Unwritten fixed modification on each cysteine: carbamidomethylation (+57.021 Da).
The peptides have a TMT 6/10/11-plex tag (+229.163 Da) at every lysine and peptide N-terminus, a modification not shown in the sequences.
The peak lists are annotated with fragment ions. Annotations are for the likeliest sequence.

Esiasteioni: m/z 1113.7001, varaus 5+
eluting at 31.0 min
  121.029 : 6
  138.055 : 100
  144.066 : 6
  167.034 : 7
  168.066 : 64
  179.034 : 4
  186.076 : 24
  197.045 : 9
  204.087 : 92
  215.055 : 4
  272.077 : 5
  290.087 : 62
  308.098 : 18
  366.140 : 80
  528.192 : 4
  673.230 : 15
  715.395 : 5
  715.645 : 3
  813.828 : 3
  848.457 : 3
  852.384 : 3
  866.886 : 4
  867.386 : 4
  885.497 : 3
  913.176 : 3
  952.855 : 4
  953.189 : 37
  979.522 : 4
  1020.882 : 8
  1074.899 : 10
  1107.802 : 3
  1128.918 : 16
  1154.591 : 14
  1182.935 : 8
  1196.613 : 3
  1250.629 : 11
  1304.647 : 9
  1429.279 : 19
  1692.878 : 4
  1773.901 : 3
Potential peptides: no reliable match
Observed mass: 5563.464 Da

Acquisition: Species: Mus musculus. Plasma from pre-diabetic NOD mice (a type 1 diabetes model) was profiled as whole depleted plasma and as plasma-derived extracellular vesicle fractions. The aim was to test whether parallel analysis increases proteome depth and helps find tissue-enriched proteins. Recorded for this sample: strain: NOD; fraction: HiRIEF fraction 01. Digestion: trypsin. Acquisition details: instrument Q Exactive HF, fragmentation HCD.